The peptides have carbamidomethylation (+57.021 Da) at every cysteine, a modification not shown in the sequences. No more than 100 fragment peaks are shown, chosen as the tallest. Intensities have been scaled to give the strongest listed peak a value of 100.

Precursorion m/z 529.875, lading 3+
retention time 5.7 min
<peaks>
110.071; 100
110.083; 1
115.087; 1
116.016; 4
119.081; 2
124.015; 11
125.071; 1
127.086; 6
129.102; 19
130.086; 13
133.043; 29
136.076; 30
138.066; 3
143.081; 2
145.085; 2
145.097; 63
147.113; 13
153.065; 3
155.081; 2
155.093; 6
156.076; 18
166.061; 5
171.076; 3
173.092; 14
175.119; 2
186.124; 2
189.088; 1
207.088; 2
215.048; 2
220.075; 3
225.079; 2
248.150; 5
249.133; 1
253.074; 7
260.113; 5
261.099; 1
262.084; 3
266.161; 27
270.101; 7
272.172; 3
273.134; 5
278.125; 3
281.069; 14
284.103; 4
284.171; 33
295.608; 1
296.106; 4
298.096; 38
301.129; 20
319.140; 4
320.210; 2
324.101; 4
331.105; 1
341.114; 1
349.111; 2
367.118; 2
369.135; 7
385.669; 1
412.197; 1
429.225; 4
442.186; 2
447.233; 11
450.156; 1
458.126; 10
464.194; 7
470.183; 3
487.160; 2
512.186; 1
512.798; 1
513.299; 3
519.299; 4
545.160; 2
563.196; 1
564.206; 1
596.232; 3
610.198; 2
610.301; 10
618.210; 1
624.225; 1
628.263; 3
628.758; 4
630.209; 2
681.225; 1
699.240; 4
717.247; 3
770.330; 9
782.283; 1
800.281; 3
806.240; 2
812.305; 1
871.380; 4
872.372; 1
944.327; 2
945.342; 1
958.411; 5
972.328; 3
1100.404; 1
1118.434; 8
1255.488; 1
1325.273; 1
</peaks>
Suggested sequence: TACHCSTCYYHK
Match probability: 99%
Mods: only the fixed ones
Chemical formula: C65H94N20O21S3
Intensity explained: 76%
Bonds covered: 10 of 11
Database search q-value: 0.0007
Source protein: Glycoprotein hormones alpha chain (CGA, P01215)
Explained peaks: imm H (110.071), a2 (145.097), int CH (298.096), y2 (284.171), imm Y (136.076), imm C(cam) (133.043), y2-H2O (266.161), int YH (301.129), y1-H2O (129.102), b2 (173.092), y1-NH3 (130.086), y1 (147.113), y3 (447.233), int CHC (458.126), y4 (610.301), y5 (770.330), y8 (1118.434), int CH-CO (270.101), int ACH (369.135), int YYH (464.194), int YH-CO (273.134), y7 (958.411), int CY-CO (296.106), int CY (324.101), b6-H2O (699.240), y6 (871.380), y3-H2O (429.225), b7-H2O (800.281), b4 (470.183), b6 (717.247), int ST-H2O (171.076), y9²⁺ (628.263), int TC (262.084), b2-H2O (155.081), a4 (442.186), b5 (630.209), int CHCS (545.160), int CYYH (624.225), y5²⁺ (385.669), y9 (1255.488), int ST (189.088)

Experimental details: Biological source: Homo sapiens. The proteins underwent trypsin digestion. Spectra from Q Exactive, fragmentation method HCD.